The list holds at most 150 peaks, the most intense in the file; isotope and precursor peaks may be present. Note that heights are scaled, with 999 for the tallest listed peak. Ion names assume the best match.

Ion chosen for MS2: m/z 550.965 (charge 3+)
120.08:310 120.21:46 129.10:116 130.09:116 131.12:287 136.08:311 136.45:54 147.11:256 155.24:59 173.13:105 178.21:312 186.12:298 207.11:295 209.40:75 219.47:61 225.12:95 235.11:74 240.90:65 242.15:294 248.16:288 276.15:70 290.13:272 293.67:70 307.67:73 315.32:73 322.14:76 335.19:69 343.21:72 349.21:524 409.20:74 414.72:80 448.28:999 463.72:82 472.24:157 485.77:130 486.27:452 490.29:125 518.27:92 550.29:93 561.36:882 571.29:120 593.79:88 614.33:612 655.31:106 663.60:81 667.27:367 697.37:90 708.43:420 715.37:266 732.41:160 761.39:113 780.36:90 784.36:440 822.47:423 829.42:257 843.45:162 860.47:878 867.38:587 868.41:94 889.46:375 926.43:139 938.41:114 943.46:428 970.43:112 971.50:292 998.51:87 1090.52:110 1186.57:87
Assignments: y1 +K = 147.11 | y2 +T = 248.16 | y3 +T = 349.21 | y4 +V = 448.28 | y5 +I = 561.36 | y6 +F = 708.43 | y7 +N = 822.47 | b4 = 486.27 | b5 +Q = 614.33 | b5²⁺ = 307.67 | b6 +T = 715.37 | b7 +N = 829.42 | b8 +N = 943.46 | b8²⁺ = 472.24 | b9 +F = 1090.52 | y1-H2O = 129.10 | y1-NH3 = 130.09 | b6-H2O = 697.37 | b8-NH3 = 926.43 | b8-NH3²⁺ = 463.72 | imm. F = 120.08
Proposed sequence: IRSEQTNNFIVTTK [very high, 99%]
Chemical formula: C71H119N21O24 | Matched intensity: 46% | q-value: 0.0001 | Species: Trichoplusia ni | Order taken from the database: I1-E4

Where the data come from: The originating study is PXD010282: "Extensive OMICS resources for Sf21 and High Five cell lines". The study covers Spodoptera frugiperda and Trichoplusia ni. Sample conditions: strain: High Five; material: cells; extract: tryptic peptides, high pH reversed-phase prefractionated; method: MaxQuant Andromeda peak list, HCD FTMS. The peptides result from digestion with trypsin. Fragment m/z values are singly charged equivalents where a charge could be assigned, and as recorded otherwise.